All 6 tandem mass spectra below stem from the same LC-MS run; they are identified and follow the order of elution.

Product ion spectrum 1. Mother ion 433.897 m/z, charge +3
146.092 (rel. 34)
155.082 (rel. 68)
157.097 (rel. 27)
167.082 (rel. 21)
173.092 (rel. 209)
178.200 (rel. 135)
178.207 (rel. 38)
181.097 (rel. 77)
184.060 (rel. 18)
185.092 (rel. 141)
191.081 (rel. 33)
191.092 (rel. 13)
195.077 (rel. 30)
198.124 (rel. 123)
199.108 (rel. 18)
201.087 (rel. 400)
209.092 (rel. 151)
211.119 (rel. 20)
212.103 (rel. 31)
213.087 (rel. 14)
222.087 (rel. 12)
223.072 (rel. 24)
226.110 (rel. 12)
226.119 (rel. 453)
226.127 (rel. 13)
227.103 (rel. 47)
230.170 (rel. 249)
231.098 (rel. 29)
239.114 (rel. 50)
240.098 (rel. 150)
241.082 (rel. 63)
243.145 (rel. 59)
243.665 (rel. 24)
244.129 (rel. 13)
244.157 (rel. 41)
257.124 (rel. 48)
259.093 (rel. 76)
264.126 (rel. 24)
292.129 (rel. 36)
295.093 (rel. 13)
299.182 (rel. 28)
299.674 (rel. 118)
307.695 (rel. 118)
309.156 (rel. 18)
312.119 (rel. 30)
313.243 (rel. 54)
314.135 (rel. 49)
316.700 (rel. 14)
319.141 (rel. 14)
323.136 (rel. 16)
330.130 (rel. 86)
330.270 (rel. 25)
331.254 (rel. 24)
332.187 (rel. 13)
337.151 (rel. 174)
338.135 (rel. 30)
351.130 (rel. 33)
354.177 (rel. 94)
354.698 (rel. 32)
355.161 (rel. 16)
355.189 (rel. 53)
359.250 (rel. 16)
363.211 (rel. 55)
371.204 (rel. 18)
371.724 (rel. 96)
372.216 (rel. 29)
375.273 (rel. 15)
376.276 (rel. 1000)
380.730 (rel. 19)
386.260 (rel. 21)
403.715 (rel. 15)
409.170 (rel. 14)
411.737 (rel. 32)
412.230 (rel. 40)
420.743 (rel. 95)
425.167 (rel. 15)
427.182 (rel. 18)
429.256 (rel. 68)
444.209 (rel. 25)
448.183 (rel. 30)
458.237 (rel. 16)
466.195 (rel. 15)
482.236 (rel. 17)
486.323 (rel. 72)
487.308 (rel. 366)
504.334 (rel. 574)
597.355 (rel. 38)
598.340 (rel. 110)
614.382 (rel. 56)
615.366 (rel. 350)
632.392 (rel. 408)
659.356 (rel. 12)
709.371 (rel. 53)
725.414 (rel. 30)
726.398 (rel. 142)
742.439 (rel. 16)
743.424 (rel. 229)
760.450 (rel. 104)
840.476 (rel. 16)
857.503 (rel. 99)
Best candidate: (ac)-AAEEPQQQK(tmt) (99%)
Theoretical neutral mass: 1298.6669 Da
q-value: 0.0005
Order taken from the database: A1-A2
Assigned peaks: 157.10 = a2 | 167.08 = b2-H2O | 173.09 = internal-AE-CO | 185.09 = b2 | 198.12 = internal-PQ-CO | 199.11 = internal-EP-CO | 201.09 = internal-AE | 209.09 = internal-EP-H2O | 226.12 = internal-PQ | 227.10 = internal-EP | 230.17 = cleaved tag | 231.10 = internal-EE-CO | 241.08 = internal-EE-H2O | 244.16 = y2-NH3²⁺ | 257.12 = internal-QQ | 259.09 = internal-EE | 312.12 = internal-AEE-H2O | 314.14 = b3 | 316.70 = y3²⁺ | 330.13 = internal-AEE | 337.15 = internal-EPQ-H2O | 354.18 = internal-PQQ | 355.16 = internal-EPQ | 359.25 = y1-NH3 | 372.22 = y4-NH3²⁺ | 376.28 = y1 | 380.73 = y4²⁺ | 420.74 = y5-NH3²⁺ | 425.17 = b4-H2O | 427.18 = internal-AEEP | 429.26 = y5²⁺ | 482.24 = internal-PQQQ | 486.32 = y2-H2O | 487.31 = y2-NH3 | 504.33 = y2 | 614.38 = y3-H2O | 615.37 = y3-NH3 | 632.39 = y3 | 742.44 = y4-H2O | 743.42 = y4-NH3 | 760.45 = y4 | 840.48 = y5-NH3 | 857.50 = y5

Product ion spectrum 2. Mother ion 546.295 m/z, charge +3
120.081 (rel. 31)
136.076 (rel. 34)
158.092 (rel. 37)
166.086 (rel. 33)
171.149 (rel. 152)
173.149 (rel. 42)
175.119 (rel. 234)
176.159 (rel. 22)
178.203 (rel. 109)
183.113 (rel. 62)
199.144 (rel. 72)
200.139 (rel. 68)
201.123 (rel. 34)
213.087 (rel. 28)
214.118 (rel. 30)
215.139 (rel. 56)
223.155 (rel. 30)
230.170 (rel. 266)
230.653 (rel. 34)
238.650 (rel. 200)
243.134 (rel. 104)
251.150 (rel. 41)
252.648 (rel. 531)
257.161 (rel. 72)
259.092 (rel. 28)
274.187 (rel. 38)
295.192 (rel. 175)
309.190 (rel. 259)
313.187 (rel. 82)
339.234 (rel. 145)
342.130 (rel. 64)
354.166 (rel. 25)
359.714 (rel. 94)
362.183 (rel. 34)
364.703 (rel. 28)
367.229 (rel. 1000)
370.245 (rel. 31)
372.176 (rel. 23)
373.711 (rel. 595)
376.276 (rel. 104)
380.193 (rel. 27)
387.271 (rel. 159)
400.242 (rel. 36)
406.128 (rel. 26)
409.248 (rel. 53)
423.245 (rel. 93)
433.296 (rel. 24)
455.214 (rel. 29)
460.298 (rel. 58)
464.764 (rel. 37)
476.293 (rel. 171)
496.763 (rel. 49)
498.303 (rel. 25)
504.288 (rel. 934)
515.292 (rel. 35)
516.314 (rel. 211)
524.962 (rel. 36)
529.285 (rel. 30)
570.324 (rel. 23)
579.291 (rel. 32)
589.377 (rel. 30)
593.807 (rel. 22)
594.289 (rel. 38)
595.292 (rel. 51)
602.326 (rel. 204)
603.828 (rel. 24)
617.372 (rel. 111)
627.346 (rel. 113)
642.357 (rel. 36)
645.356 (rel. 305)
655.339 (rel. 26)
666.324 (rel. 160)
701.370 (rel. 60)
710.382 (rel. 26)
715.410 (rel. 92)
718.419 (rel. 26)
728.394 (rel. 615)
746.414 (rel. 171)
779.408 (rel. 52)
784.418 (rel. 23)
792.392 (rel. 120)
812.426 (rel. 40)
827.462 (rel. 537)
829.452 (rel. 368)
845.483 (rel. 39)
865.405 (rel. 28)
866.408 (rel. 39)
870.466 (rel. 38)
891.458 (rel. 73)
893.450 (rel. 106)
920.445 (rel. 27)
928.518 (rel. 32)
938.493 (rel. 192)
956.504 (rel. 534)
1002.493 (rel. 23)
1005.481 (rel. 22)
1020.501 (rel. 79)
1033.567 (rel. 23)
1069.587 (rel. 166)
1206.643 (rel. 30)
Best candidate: (tmt)-HHLEVM(ox)EELVR (99%)
Theoretical neutral mass: 1635.8606 Da
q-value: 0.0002
Order taken from the database: none
Assigned peaks: 158.09 = y1-NH3 | 175.12 = y1 | 215.14 = internal-LE-CO | 223.16 = internal-HL-CO | 230.17 = cleaved tag | 243.13 = internal-LE | 251.15 = internal-HL | 252.65 = b2²⁺ | 257.16 = y2-NH3 | 259.09 = internal-EE | 274.19 = y2 | 309.19 = b3²⁺ | 339.23 = a1 | 354.17 = internal-EEL-H2O | 362.18 = internal-HLE-H2O | 364.70 = b4-H2O²⁺ | 367.23 = b1 | 370.25 = y3-NH3 | 372.18 = internal-EEL | 373.71 = b4²⁺ | 380.19 = internal-HLE | 387.27 = y3 | 406.13 = internal-M(ox)EE | 423.25 = b5²⁺ | 476.29 = a2 | 496.76 = b6²⁺ | 498.30 = y4-H2O | 504.29 = b2 | 516.31 = y4 | 524.96 = precursor-CH4SO³⁺ | 589.38 = a3 | 617.37 = b3 | 627.35 = y5-H2O | 645.36 = y5 | 718.42 = a4 | 728.39 = y6-CH4SO | 746.41 = b4 | 792.39 = y6 | 827.46 = y7-CH4SO | 845.48 = b5 | 891.46 = y7 | 928.52 = b6-CH4SO | 956.50 = y8-CH4SO | 1002.49 = y8-H2O | 1020.50 = y8 | 1069.59 = y9-CH4SO | 1206.64 = y10-CH4SO

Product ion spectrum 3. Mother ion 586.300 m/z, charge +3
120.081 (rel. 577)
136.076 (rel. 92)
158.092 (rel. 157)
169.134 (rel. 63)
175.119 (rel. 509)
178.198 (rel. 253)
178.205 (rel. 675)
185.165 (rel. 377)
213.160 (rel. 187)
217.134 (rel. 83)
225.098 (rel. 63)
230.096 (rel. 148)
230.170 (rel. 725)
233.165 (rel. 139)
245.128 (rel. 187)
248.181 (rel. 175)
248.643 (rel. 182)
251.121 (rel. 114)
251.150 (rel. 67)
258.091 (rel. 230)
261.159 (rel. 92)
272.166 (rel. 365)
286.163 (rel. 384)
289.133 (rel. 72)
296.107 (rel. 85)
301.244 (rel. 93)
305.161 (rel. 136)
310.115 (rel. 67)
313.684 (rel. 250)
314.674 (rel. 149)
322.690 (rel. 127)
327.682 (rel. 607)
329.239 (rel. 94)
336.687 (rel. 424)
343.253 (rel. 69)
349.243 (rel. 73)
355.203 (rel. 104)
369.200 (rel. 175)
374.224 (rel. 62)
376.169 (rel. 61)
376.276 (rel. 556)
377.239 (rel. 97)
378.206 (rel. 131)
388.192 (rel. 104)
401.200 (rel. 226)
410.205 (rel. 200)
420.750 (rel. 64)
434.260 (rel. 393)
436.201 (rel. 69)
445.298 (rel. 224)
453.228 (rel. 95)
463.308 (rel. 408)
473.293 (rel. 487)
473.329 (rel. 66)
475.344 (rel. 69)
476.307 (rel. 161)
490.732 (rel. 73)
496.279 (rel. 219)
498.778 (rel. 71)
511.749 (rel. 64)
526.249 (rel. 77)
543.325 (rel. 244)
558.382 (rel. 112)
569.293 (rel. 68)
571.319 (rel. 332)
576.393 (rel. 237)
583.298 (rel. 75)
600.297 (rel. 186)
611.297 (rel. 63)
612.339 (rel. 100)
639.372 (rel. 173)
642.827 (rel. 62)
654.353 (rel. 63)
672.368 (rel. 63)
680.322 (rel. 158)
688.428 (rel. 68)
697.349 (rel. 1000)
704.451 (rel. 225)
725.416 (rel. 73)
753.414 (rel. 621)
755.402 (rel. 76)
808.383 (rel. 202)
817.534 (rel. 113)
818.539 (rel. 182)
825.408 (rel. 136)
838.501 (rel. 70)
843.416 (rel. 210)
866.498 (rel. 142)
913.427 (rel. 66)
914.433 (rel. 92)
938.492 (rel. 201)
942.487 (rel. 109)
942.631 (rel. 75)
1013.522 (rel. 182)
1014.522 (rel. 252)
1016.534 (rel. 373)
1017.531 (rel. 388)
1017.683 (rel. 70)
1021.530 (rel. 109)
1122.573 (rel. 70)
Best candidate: (tmt)-FGHTM(ox)LQPFMFR (99%)
Theoretical neutral mass: 1755.8792 Da
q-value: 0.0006
Order taken from the database: M10-F11
Assigned peaks: 120.08 = immonium F | 158.09 = y1-NH3 | 175.12 = y1 | 230.17 = cleaved tag | 286.16 = b3²⁺ | 305.16 = y2-NH3 | 327.68 = b4-H2O²⁺ | 336.69 = b4²⁺ | 349.24 = a1 | 376.17 = internal-PFM | 377.24 = b1 | 401.20 = b5-H2O²⁺ | 410.21 = b5²⁺ | 434.26 = b2 | 436.20 = y3-NH3 | 453.23 = y3 | 543.33 = a3 | 571.32 = b3 | 600.30 = y4 | 654.35 = b4-H2O | 672.37 = b4 | 680.32 = y5-NH3 | 697.35 = y5 | 755.40 = b5-CH4SO | 808.38 = y6-NH3 | 825.41 = y6 | 938.49 = y7 | 1021.53 = y8-CH4SO | 1122.57 = y9-CH4SO

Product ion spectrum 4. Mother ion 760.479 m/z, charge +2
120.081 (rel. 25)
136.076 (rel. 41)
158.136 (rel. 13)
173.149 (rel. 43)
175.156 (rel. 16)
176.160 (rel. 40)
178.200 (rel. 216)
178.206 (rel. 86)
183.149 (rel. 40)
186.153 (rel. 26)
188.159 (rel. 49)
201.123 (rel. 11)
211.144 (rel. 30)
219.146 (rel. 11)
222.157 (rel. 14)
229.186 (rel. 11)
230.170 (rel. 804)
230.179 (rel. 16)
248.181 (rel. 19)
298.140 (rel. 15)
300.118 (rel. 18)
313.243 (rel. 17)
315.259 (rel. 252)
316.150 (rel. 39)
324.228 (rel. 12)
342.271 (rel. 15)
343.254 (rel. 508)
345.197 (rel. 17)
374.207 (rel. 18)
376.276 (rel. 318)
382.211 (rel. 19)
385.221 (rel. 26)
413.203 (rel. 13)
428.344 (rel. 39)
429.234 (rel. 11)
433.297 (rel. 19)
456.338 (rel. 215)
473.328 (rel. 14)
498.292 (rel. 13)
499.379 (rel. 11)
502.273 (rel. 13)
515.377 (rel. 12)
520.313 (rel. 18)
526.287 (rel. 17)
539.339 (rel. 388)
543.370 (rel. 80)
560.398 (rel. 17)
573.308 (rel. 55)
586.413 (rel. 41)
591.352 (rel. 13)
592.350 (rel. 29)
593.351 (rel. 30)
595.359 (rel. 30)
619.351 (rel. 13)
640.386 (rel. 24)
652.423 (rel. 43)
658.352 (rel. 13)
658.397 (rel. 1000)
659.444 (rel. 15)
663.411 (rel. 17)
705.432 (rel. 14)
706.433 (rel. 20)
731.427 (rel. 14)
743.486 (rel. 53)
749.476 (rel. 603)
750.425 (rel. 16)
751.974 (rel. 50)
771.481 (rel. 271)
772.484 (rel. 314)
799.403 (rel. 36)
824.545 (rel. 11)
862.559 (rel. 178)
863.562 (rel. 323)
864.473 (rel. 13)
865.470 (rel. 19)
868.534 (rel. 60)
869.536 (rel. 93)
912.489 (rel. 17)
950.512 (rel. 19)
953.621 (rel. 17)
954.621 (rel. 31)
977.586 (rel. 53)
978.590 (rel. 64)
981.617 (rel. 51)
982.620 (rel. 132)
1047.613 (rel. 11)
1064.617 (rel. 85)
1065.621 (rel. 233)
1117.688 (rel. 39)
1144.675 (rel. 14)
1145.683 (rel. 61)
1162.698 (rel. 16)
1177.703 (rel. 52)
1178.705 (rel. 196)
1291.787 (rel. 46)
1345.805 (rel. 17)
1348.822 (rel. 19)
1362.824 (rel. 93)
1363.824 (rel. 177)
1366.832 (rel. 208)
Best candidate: (tmt)-LISDLPIYK(tmt) (90%) or (tmt)-LISDLPLYK(tmt) (10%)
Theoretical neutral mass: 1518.9427 Da
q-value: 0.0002
Order taken from the database: none
Assigned peaks (best match): 136.08 = immonium Y | 183.15 = internal-LP-CO | 201.12 = internal-IS | 211.14 = internal-LP | 230.17 = cleaved tag | 298.14 = internal-ISD-H2O | 315.26 = a1 | 316.15 = internal-ISD | 324.23 = internal-LPI | 343.25 = b1 | 374.21 = internal-PIY | 376.28 = y1 | 413.20 = internal-SDLP | 428.34 = a2 | 429.23 = internal-ISDL | 456.34 = b2 | 515.38 = a3 | 539.34 = y2 | 543.37 = b3 | 640.39 = b4-H2O | 652.42 = y3 | 658.40 = b4 | 743.49 = a5 | 749.48 = y4 | 771.48 = b5 | 862.56 = y5 | 868.53 = b6 | 953.62 = a7 | 977.59 = y6 | 978.59 = y6+i | 981.62 = b7 | 1064.62 = y7 | 1144.68 = b8 | 1177.70 = y8

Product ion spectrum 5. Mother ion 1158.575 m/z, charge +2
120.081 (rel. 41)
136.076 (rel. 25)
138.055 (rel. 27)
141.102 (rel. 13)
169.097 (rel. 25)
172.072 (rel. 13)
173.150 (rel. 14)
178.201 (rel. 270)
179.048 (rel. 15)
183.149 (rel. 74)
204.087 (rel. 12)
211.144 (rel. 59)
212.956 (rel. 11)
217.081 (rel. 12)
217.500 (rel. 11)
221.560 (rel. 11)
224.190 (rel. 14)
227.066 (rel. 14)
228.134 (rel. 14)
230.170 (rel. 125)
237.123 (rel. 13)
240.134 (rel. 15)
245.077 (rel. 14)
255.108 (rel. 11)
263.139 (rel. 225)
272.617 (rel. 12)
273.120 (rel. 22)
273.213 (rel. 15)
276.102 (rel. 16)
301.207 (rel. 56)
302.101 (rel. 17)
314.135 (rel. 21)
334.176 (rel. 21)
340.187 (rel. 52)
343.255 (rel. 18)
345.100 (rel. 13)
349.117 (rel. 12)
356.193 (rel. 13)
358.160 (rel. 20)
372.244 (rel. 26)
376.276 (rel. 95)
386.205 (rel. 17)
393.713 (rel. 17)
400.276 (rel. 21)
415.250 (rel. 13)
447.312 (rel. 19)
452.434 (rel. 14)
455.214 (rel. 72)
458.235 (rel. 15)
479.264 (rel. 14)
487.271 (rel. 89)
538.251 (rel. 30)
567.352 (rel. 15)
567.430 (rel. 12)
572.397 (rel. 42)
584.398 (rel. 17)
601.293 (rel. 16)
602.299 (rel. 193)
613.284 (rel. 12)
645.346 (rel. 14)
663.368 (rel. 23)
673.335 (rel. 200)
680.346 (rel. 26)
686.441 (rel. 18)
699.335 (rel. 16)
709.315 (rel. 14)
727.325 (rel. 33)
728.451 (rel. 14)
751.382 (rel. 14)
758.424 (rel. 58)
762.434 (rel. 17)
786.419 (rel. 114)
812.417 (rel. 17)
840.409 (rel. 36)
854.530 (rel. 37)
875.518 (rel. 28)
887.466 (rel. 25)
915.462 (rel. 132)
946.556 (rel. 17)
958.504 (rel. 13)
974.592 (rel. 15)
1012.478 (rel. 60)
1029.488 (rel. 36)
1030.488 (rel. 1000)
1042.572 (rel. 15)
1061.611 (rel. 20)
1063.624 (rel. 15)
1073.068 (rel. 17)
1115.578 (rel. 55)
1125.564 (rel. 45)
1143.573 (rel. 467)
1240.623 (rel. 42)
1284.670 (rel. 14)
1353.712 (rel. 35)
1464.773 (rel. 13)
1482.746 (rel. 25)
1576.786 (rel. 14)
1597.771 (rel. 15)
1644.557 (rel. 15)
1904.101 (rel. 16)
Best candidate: (tmt)-AADDALEDLPLEDTGNLAPF (99%)
Theoretical neutral mass: 2315.1372 Da
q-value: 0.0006
Order taken from the database: T14-L17, P19-F20
Assigned peaks: 120.08 = immonium F | 141.10 = internal-AP-CO | 169.10 = internal-AP | 172.07 = internal-GN | 183.15 = internal-LP-CO | 211.14 = internal-LP | 217.08 = internal-DT | 227.07 = internal-ED-H2O | 228.13 = internal-NL | 230.17 = cleaved tag | 245.08 = internal-ED | 255.11 = internal-TGN-H2O | 263.14 = y2 | 273.12 = internal-TGN | 273.21 = a1 | 301.21 = b1 | 302.10 = internal-ADD | 334.18 = y3 | 340.19 = internal-PLE | 356.19 = internal-GNLA | 358.16 = internal-LED | 372.24 = b2 | 386.21 = internal-TGNL | 455.21 = internal-EDLP | 487.27 = b3 | 601.29 = y6-NH3 | 602.30 = b4 | 613.28 = internal-PLEDTG | 673.34 = b5 | 758.42 = a6 | 786.42 = b6 | 887.47 = a7 | 915.46 = b7 | 1012.48 = b8-H2O | 1030.49 = b8 | 1115.58 = a9 | 1125.56 = b9-H2O | 1143.57 = b9 | 1240.62 = b10 | 1353.71 = b11 | 1482.75 = b12 | 1597.77 = b13

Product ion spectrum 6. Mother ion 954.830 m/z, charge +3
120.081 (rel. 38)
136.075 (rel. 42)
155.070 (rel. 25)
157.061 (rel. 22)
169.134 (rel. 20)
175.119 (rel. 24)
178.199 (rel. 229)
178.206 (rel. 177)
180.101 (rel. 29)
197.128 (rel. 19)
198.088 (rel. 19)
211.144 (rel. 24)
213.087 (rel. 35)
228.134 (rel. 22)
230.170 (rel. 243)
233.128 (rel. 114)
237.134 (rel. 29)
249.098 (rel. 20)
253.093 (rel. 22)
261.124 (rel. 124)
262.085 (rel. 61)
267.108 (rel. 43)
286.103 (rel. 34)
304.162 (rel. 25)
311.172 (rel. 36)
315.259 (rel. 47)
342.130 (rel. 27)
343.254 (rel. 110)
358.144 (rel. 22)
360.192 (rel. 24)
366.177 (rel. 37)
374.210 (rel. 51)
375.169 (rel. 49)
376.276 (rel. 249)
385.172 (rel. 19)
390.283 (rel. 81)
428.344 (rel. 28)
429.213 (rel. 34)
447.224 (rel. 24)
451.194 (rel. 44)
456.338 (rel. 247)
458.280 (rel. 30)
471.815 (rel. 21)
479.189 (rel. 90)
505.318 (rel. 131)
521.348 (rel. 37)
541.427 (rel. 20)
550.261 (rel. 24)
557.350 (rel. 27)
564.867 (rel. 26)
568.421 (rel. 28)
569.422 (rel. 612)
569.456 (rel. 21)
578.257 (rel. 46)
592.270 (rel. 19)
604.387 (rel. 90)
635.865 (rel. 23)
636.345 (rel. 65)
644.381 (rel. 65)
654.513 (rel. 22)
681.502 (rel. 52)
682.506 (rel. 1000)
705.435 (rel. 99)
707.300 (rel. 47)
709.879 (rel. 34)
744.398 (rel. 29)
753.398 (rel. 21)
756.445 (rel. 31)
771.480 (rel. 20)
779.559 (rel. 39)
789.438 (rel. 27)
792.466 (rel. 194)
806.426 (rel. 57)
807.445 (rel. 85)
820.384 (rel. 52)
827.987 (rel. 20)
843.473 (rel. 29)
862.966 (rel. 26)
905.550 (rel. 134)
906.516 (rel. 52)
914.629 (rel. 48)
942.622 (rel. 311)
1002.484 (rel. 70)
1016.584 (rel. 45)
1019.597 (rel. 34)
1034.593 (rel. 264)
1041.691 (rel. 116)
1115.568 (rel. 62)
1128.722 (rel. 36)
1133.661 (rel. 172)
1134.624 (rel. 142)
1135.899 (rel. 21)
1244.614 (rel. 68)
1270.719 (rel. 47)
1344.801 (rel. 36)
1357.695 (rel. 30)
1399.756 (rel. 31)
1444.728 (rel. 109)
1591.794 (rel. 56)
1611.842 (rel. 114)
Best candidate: (tmt)-DIVSYVLDHFSIEISGGLGPTEER (85%)
Theoretical neutral mass: 2861.4650 Da
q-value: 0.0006
Order taken from the database: D1-I2, S15-E22
Assigned peaks: 120.08 = immonium F | 136.08 = immonium Y | 175.12 = y1 | 230.17 = cleaved tag | 304.16 = y2 | 458.28 = b2 | 557.35 = b3 | 636.35 = b9²⁺ | 644.38 = b4 | 709.88 = b10²⁺ | 753.40 = b11²⁺ | 789.44 = b5-H2O | 807.45 = b5 | 906.52 = b6 | 1002.48 = y10 | 1019.60 = b7 | 1115.57 = y11 | 1134.62 = b8 | 1244.61 = y12 | 1357.70 = y13 | 1444.73 = y14 | 1591.79 = y15

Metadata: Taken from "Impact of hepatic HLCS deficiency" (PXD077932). The sample material stems from Mus musculus. The peptides result from digestion with trypsin. Note that the data were acquired on Orbitrap Fusion Lumos with HCD fragmentation.